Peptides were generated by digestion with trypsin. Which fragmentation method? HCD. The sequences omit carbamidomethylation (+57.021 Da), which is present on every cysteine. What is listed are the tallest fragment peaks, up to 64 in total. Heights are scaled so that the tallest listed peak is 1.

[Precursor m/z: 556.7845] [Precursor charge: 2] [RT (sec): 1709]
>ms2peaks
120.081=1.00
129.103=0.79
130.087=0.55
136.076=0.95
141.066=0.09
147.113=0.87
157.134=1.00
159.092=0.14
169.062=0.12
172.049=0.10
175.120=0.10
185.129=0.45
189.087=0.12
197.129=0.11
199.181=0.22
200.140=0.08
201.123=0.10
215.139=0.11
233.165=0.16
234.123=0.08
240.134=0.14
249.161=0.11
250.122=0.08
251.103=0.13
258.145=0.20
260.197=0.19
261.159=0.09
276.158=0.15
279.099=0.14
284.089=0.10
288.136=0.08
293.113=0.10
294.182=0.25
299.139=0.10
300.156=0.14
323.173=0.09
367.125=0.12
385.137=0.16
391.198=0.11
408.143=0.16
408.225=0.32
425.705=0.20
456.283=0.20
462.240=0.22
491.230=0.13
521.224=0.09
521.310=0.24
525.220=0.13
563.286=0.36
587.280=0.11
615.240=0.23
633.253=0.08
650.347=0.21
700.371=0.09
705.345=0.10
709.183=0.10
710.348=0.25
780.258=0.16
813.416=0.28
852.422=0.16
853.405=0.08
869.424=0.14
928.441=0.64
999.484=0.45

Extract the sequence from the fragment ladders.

Neutral precursor mass: 1111.554 Da, from m/z 556.7845 at charge 2+.

Series: y; read from: C-terminus; start: water plus a proton (19.018):
y1 147.113: +128.095 = K
y2 294.182: +147.069 = F
y3 408.225: +114.043 = N
y4 521.310: +113.085 = L/I
y5 650.347: +129.037 = E
y6 813.416: +163.069 = Y
y7 928.441: +115.025 = D
y8 999.484: +71.043 = A
From the end of the y ladder to the whole peptide (MH+): 113.08 = L/I

b series, read from the N-terminus, starting from a proton (1.007):
b2 185.129: +184.122 = perhaps A + L/I (order unknown)
b3 300.156: +115.027 = D
b ion 705.345: +405.189 = a stretch that the mass alone does not identify
End of the b ladder to MH+ - H2O: 389.21 = a stretch that the mass alone does not identify

It matches LADYELNFK, which is 1111.555 Da by calculation. Note that the steps do not separate L from I.

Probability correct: 99%
Interpreted peaks: [(120.081, "immonium F"), (129.103, "y1-H2O"), (130.087, "y1-NH3"), (136.076, "immonium Y"), (147.113, "y1"), (157.134, "a2"), (185.129, "b2"), (251.103, "internal-DY-CO"), (261.159, "y4++"), (279.099, "internal-DY"), (293.113, "internal-YE"), (294.182, "y2"), (300.156, "b3"), (391.198, "y3-NH3"), (408.143, "internal-DYE"), (408.225, "y3"), (521.224, "internal-DYEL"), (521.310, "y4"), (650.347, "y5"), (705.345, "b6"), (813.416, "y6"), (928.441, "y7"), (999.484, "y8")]